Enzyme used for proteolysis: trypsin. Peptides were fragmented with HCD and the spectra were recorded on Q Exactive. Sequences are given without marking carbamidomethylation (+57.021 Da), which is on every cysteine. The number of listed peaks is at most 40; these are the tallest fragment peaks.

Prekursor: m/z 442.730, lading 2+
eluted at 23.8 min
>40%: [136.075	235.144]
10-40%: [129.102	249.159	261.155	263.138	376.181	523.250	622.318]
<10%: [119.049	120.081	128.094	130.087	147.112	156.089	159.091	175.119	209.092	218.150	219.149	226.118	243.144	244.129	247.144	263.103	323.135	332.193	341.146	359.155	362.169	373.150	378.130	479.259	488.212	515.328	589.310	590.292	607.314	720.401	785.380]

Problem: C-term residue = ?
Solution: K (lysine).

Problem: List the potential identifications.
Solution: VYVFDNK
Confidence: 0.99
Alternatives: none

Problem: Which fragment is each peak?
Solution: 147.112 y_1, 261.155 y_2, 376.181 y_3, 523.250 y_4, 622.318 y_5, 785.380 y_6, 263.138 b_2, 129.102 y_1-H2O, 130.087 y_1-NH3, 243.144 y_2-H2O, 244.129 y_2-NH3, 359.155 y_3-NH3, 235.144 a_2, 219.149 int(VF-CO), 247.144 int(VF), 263.103 int(FD), 362.169 int(VFD), 120.081 imm(F), 136.075 imm(Y)

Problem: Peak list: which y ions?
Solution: y1, y2, y3, y4, y5 and y6.